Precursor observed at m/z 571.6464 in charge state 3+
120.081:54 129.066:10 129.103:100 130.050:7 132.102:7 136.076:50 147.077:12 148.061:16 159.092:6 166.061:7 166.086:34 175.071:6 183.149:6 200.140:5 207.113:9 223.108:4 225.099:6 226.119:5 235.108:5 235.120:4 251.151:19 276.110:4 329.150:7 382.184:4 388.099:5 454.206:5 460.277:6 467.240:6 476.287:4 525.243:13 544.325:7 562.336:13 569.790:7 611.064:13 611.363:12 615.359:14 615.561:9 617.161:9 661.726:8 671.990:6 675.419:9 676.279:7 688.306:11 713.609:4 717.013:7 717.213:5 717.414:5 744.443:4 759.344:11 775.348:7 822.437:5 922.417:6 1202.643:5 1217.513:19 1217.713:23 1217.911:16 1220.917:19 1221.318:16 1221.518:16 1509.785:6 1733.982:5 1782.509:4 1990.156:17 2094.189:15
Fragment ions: 120.081 -> imm F, 130.050 -> y1-18, 148.061 -> y1, 251.151 -> b2, 460.277 -> y4, 467.240 -> y8-18^2, 544.325 -> b5-18, 562.336 -> b5, 675.419 -> b6, 744.443 -> b7-18, 822.437 -> y7
Match: IHPTIISESFQKALE
Match probability: 0.90
Mods: none | Monoisotopic mass: 1711.9145 Da | Precursor mass error: +1.7 ppm | Protein: T-complex protein 1 subunit delta (CCT4, P50991) | Protein positions: 128-142 | Organism: Homo sapiens | Precursor neutral mass: 1711.917 Da
Further peaks fit a co-eluting peptide: KTSDDEVFKYLAKAYASNHP, 4+, precursor 571.79. Ions: 454.206 -> y4, 525.243 -> y5, 676.279 -> b6, 688.306 -> y6, 759.344 -> y7, 775.348 -> b7, 922.417 -> b8, 1509.785 -> y13

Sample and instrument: Species listed for the study: Homo sapiens and Human immunodeficiency virus 1. The sample: strain: CD4.221-C*12:02; material: B lymphoblastoid cells; treatment: HIV-1 NL4-3 PolV472A infection; genotype: virus Pol V472A mutant; time: 3 days post infection; extract: HLA class I peptides (W6/32 immunoprecipitation); fraction: even fraction pool. The peptides were analyzed without enzymatic digestion. Data were collected on Q Exactive HF.